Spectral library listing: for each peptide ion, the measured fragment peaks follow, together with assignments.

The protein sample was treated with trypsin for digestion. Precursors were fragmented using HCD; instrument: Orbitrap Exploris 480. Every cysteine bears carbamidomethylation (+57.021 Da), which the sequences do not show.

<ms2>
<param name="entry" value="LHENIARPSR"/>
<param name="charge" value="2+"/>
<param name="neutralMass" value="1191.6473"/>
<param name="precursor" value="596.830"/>
<productMz>101.071 102.055 110.071 112.087 129.102 130.086 147.113 166.061 175.119 201.087 217.083 223.155 234.124 245.076 251.150 272.172 359.204 380.193 407.239 471.763 494.236 519.276 531.775 540.289 566.817 569.315 579.316 579.805 587.834 588.318 672.290 796.443 813.469 834.466 883.469 925.485 942.510 943.497 1018.541 1036.553</productMz>
<RelativeIntensity>9 44 31 8 44 8 11 19 26 6 8 12 11 10 54 6 19 22 31 14 10 9 34 45 7 12 22 12 23 100 7 13 14 16 6 36 17 6 9 14</RelativeIntensity>
<ann>"" "immonium E" "immonium H" "immonium R-17" "" "" "" "" "y1" "" "" "a2" "" "" "b2" "" "y3" "b3" "y7^2+" "y8^2+" "b4" "" "y9-17^2+" "y9^2+" "" "y5-17" "" "" "" "p-17^2+" "" "y7-17" "y7" "b7" "" "y8-17" "y8" "" "b9" ""</ann>
</ms2>
Conf.: very high, 99%